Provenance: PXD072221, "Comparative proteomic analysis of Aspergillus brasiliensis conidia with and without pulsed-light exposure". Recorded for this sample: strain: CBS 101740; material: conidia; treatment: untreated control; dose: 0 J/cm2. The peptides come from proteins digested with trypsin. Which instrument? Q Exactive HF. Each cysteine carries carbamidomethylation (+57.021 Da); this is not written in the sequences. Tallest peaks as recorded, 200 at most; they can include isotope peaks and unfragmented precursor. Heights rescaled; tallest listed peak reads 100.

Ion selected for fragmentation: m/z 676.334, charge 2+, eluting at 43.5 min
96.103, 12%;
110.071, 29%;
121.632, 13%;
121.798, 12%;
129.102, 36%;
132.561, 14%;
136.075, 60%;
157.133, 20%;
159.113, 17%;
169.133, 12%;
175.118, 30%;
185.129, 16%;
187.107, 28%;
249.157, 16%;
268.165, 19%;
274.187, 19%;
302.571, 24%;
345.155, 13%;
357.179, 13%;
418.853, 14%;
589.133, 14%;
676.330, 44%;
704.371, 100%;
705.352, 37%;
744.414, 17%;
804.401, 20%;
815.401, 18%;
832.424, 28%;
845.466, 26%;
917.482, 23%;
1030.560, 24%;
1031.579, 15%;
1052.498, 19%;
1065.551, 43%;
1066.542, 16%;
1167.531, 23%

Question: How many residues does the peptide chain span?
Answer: 12 residues.

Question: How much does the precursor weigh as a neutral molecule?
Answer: Applying (m/z − 1.00728) × 2 yields 1350.653 Da.

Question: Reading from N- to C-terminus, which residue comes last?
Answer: It is arginine (R).

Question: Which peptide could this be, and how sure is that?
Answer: IADGYQPGVFER
Est. probability: 0.99

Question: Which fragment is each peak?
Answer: y1 (175.12) | y6 (704.37) | y7 (832.42) | y9 (1052.50) | y10 (1167.53) | b2 (185.13) | b4 (357.18) | y7-17 (815.40) | a2 (157.13) | prec(2+) (676.33) | imm. Y (136.08)

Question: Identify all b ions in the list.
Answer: b2 and b4.

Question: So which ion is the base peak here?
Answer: m/z 704.371, ion y6, the last 6 residues (PGVFER), charge 1+.